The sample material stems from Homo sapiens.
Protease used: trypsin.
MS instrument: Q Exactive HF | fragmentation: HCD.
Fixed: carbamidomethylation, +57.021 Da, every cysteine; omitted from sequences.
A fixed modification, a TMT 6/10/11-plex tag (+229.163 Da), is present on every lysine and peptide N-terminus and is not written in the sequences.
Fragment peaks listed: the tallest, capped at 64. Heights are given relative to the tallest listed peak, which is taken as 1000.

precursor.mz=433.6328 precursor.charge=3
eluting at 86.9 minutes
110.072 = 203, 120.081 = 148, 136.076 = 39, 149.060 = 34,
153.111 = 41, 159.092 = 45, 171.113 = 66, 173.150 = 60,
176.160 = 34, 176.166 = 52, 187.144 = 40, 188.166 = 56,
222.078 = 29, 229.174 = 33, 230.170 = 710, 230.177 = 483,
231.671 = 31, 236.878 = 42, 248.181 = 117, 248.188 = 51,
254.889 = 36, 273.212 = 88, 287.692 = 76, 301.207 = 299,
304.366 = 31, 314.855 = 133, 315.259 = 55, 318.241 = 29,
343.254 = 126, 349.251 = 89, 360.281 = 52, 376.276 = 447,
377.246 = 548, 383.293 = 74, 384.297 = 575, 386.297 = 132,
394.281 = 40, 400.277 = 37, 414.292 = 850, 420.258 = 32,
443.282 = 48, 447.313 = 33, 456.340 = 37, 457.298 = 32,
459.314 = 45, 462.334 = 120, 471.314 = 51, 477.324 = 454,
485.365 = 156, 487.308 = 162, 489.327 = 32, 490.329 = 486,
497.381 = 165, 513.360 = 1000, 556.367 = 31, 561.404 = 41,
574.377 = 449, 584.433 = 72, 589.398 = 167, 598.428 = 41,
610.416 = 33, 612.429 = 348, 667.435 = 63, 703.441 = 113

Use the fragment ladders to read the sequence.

Precursor record: m/z 433.6328 | charge 3+ | neutral mass 1297.877 Da.

y series from the C-terminal end, starting value H2O + H+ (19.018):
y1 376.276: +357.258 = K(+229.16)
y2 477.324: +101.048 = T
y3 574.377: +97.053 = P
Delta mass, final y ion to intact peptide (MH+): 724.51 = a gap (residues unknown)

The b ladder begins at 1.007 (a proton) and is read from the N-terminus:
b1 301.207: +300.200 = A with the terminal +229.16
b2 414.292: +113.085 = L/I
b3 513.360: +99.068 = V
b4 612.429: +99.069 = V

Joining the ladders at b 612.429 and y 574.377: 113.09 = L/I

The matching peptide is ALVVLPTK; 1297.874 Da is its calculated mass. Telling L from I takes more than these masses.

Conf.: 0.99
Labelled peaks:
cleaved tag: 230.17
a1: 273.21
y3^2: 287.69
b1: 301.21
y1: 376.28
a2: 386.30
b2: 414.29
y2-H2O: 459.31
y2: 477.32
a3: 485.37
b3: 513.36
y3-H2O: 556.37
y3: 574.38
a4: 584.43
b4: 612.43